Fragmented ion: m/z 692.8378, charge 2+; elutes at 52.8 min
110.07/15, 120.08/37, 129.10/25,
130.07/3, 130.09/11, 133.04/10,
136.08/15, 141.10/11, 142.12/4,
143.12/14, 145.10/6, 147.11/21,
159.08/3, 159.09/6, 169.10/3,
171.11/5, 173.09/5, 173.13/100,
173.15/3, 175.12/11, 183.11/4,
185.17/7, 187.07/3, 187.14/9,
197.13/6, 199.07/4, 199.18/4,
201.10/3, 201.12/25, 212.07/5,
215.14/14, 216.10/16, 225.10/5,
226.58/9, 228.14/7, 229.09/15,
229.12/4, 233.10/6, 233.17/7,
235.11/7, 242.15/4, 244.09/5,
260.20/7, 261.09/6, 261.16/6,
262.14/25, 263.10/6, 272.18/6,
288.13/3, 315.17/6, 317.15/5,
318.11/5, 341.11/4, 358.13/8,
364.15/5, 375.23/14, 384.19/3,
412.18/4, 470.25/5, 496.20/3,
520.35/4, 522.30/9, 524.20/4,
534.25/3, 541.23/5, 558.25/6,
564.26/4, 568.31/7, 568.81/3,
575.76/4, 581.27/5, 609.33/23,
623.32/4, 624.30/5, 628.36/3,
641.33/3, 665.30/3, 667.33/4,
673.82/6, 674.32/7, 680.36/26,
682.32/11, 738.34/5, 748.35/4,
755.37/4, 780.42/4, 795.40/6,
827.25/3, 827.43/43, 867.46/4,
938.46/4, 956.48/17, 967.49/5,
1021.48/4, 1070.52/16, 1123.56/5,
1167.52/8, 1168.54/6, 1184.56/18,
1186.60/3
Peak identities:
  147.11 y1
  262.14 y2
  375.23 y3
  522.30 y4
  609.33 y5
  680.36 y6
  827.43 y7
  956.48 y8
  1070.52 y9
  1184.56 y10
  201.12 b2
  315.17 b3
  558.25 b5
  129.10 y1-H2O
  130.09 y1-NH3
  938.46 y8-H2O
  183.11 b2-H2O
  412.18 b4-NH3
  541.23 b5-NH3
  173.13 a2
  159.08 int(AS)
  201.10 int(NN-CO)
  216.10 int(NQ[+0.9840]-CO)
  228.14 int(LN)
  229.09 int(NN)
  229.12 int(ID)
  233.17 int(FI-CO)
  235.11 int(SF)
  244.09 int(NQ[+0.9840])
  261.16 int(FI)
  120.08 imm. F
Interpretation: SLNNQ[+0.9840]FASFIDK
Reliability: firm
Other possibilities: none close
Modified residues: deamidation on Q5; Chemical formula: C62H93N15O21; Monoisotopic mass: 1383.6670 Da; Bond coverage: 10 of 11; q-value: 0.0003; Protein match: Keratin, type II cytoskeletal 1 (KRT1, P04264); Protein positions: 186-197

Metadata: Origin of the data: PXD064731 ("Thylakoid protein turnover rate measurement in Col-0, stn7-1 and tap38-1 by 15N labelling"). Source organism: Arabidopsis thaliana. Thylakoid proteins reduced (TCEP), alkylated (iodoacetamide), trypsin in-solution digest, C18 desalting; nano-LC (Ultimate 3000, PepMap C18) on Orbitrap Exploris 240 with a long acetonitrile gradient; 15N metabolic labelling for turnover. Conditions of this sample: strain: Col-0; genotype: wild type; treatment: 15N metabolic labelling. The enzyme used for digestion was trypsin. Spectra were recorded on Orbitrap Exploris 240 using HCD fragmentation.